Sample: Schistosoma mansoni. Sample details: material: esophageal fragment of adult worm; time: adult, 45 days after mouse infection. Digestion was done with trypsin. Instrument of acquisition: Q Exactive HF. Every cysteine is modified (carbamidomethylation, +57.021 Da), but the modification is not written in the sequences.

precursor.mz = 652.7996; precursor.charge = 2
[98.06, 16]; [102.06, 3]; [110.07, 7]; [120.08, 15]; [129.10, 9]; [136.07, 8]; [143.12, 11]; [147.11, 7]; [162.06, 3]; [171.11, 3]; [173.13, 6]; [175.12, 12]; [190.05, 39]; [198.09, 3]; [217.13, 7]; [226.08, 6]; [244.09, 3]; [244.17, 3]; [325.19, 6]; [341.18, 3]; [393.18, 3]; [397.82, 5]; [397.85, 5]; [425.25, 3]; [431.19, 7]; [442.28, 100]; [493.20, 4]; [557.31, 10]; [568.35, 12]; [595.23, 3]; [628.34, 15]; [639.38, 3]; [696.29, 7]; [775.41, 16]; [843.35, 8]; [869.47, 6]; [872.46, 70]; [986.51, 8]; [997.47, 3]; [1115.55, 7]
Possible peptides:
- (+42.01)-M(+15.99)ENPFADPVAR, 0.99
Modified residues: acetylation on the N-terminus and oxidation on M1
Elemental formula: C56H85N15O19S
Precursor error: -1.6 ppm
Bond coverage: 8 of 10
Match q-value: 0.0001
Protein match: Secretory carrier-associated membrane protein (G4VH48)
Location: 1-11
Taxon: Schistosoma mansoni
Stretches of unproven order: P8-A10
Assignments:
- y(4), 442.28
- y(8), 872.46
- b(1), 190.05
- y(7), 775.41
- y(6), 628.34
- imm. F, 120.08
- y(1), 175.12
- int VA-CO, 143.12
- y(5), 557.31
- y(9), 986.51
- y(10), 1115.55
- int PFAD, 431.19
- int EN-H2O, 226.08
- int EN, 244.09
- imm. E, 102.06
- int VA, 171.11
- a(1), 162.06
- y(4)-NH3, 425.25